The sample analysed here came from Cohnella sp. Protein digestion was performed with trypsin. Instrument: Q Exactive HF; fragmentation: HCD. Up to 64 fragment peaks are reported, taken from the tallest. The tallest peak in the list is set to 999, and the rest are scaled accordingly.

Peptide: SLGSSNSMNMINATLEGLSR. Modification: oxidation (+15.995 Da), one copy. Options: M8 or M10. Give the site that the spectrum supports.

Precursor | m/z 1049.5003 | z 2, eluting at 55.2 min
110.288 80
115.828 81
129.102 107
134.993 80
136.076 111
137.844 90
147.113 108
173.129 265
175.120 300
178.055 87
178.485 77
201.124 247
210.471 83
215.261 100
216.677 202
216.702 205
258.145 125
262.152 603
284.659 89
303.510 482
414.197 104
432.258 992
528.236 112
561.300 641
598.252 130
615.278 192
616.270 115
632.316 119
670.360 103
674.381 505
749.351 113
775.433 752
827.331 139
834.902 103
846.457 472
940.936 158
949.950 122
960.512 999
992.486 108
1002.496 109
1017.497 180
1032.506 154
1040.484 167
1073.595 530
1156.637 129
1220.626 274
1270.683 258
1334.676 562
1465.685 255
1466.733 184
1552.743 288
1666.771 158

y11 at 1220.626 and y12 at 1334.676 can be explained by M10 but not by M8. SLGSSNSMNM[+15.9949]INATLEGLSR, modified at M10.

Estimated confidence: 0.99
Fragment matches: 175.120 -> y1, 262.152 -> y2, 432.258 -> y4, 561.300 -> y5, 674.381 -> y6, 775.433 -> y7, 960.512 -> y9, 1073.595 -> y10, 1220.626 -> y11, 1334.676 -> y12, 1552.743 -> y14, 201.124 -> b2, 258.145 -> b3, 1156.637 -> y11-CH4SO, 1270.683 -> y12-CH4SO, 940.936 -> y18-NH3++, 414.197 -> b5-H2O, 528.236 -> b6-H2O, 615.278 -> b7-H2O, 173.129 -> a2, 1017.497 -> parent-CH4SO++